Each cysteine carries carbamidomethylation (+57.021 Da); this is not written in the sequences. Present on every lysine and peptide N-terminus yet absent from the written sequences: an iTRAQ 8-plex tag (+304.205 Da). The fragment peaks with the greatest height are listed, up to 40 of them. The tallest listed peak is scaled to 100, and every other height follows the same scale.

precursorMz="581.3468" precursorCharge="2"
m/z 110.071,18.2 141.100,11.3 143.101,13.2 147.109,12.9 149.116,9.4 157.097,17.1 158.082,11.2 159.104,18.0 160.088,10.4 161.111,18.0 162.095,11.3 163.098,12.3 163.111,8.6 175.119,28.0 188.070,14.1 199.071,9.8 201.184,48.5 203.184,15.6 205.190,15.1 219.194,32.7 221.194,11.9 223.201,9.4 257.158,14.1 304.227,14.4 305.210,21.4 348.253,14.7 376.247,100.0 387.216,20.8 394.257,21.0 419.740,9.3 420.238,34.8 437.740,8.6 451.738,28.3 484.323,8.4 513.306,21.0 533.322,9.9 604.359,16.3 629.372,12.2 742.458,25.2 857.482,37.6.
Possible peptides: {"DIAVANVR": 0.98}
Modifications: only the fixed ones; Calculated mass: 1160.6820 Da; Precursor mass error: -2.6 ppm; Matched intensity: 21%; Cleavages seen: 4 of 7; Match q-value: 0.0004; Protein match: Conserved oligomeric Golgi complex subunit 7 (PHATRDRAFT_43693, B7FT53); Residues: 203-210; Taxon: Phaeodactylum tricornutum; Measured neutral mass: 1160.679 Da; Order taken from the database: V4-V7
Fragment annotation: 175.119 [y1] | 257.158 [y2-NH3] | 305.210 [intact tag] | 420.238 [b1] | 533.322 [b2] | 604.359 [b3] | 629.372 [y6] | 742.458 [y7]

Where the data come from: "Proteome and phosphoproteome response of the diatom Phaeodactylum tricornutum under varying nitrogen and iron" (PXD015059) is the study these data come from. Source organism: Phaeodactylum tricornutum. Sample details: material: cells. Proteolytic enzyme: trypsin. Acquired on LTQ Orbitrap Velos.